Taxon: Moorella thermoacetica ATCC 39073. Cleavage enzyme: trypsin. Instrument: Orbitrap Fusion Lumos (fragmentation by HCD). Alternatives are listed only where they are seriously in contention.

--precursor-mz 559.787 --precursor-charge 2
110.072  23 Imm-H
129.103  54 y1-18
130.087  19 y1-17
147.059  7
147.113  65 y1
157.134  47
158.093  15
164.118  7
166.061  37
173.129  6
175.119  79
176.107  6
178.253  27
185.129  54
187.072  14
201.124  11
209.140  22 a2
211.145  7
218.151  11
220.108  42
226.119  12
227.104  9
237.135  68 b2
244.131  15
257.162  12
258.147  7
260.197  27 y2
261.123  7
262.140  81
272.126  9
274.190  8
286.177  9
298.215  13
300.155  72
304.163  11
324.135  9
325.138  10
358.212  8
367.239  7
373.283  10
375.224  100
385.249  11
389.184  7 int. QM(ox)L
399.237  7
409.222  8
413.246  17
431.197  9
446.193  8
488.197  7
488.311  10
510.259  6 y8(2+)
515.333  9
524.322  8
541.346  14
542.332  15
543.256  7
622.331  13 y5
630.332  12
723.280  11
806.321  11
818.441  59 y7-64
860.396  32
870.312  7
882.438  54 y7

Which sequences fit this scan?
1. VHPYSQM(ox)LK (prob. 0.99)

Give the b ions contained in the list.
b2.